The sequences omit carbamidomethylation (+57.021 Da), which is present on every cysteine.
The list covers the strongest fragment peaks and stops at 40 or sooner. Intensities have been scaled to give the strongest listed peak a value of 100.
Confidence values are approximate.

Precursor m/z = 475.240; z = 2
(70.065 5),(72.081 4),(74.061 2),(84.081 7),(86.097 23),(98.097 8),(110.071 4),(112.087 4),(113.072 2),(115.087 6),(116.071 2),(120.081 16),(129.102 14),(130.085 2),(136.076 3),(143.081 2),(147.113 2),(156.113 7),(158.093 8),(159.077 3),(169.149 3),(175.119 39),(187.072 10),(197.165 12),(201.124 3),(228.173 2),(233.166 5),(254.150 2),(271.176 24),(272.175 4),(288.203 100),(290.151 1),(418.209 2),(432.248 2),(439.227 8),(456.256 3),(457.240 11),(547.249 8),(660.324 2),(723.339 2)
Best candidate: AAFIEENR (confidence 98%)
Mods: none; Monoisotopic mass: 948.4665 Da; Explained intensity: 30%; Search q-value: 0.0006; Observed mass: 948.465 Da
Peak annotations: 175.119 (y1), 418.209 (y3), 547.249 (y4), 660.324 (y5), 143.081 (b2), 290.151 (b3), 158.093 (y1-NH3), 115.087 (a2), 86.097 (imm L/I), 112.087 (imm R-NH3), 120.081 (imm F)

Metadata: The sample is from Streptococcus pneumoniae TIGR4. Recorded for this sample: strain: TIGR4; material: purified 70S ribosome; genotype: wild type; extract: in-gel trypsin digest, three gel slices. Protein digestion was performed with trypsin. The measurements were made on Q Exactive HF.